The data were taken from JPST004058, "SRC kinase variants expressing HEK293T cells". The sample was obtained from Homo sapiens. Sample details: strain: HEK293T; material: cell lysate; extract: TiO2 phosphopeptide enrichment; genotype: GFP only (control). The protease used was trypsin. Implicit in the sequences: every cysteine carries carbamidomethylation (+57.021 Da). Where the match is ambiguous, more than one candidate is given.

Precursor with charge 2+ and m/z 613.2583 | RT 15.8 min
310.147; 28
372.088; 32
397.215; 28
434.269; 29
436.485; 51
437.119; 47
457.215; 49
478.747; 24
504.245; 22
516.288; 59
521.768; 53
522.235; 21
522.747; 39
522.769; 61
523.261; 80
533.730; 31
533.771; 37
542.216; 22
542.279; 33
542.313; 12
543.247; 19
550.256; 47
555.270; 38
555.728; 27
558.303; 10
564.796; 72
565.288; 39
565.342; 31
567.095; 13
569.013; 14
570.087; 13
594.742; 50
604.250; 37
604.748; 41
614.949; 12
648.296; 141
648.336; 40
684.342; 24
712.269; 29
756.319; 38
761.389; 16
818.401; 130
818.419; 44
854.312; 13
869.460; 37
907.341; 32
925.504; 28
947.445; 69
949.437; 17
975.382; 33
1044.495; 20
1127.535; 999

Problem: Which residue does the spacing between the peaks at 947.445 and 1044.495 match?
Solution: For a gap of 97.050, the match is proline (P), with residue mass 97.053.

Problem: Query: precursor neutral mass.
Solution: Using (m/z − 1.00728) × 2, the mass is 1224.502 Da.

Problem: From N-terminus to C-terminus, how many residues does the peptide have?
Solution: Residues: 10.

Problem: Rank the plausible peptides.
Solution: T[+79.9663]PEGISEEQR
Probability: 99%
Could also be: none close

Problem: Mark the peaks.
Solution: [(648.296, "y5"), (818.401, "y7"), (947.445, "y8"), (604.748, "precursor-NH3++"), (522.747, "y9++"), (604.250, "precursor-H2O++"), (1044.495, "y9"), (543.247, "y4-H2O"), (761.389, "y6")]